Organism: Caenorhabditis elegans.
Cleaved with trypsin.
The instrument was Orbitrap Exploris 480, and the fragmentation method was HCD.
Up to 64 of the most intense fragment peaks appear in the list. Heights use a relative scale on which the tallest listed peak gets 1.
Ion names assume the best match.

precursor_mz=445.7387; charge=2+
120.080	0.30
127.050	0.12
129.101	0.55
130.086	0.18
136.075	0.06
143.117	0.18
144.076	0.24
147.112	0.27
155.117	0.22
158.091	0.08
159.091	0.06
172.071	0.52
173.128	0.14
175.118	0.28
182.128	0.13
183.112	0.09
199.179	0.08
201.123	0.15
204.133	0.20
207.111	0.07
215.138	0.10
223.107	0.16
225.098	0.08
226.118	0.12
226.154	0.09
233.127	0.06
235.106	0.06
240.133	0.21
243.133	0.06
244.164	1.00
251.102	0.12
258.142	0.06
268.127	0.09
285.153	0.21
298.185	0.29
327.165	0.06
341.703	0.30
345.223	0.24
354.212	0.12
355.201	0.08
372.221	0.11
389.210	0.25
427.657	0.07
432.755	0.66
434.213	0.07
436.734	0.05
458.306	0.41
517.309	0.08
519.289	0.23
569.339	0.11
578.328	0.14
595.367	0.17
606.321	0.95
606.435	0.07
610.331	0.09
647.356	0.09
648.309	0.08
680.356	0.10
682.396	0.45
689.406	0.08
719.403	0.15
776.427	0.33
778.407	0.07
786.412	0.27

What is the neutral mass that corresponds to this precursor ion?
889.463 Da, found by subtracting 1.00728 from the m/z and multiplying the difference by 2.

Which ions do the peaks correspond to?
  120.080 imm. F
  129.101 y1-18
  130.086 y1-17
  144.076 a2
  147.112 y1
  172.071 b2
  226.154 y2-18
  240.133 internal GLS-18
  244.164 y2
  258.142 internal GLS
  268.127 b3-17
  285.153 b3
  354.212 y3-18
  372.221 y3
  436.734 prec-18^2+
  519.289 y4
  606.321 y5
  719.403 y6
  776.427 y7

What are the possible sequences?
{"NGLSFQPK": "confident"}

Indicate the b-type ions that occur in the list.
b2 and b3.

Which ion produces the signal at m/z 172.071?
m/z 172.071 = b2; the first 2 residues (NG), charge 1+.

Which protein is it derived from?
Elongator complex protein 3 (elpc-3, Q23651), residues 45 to 52.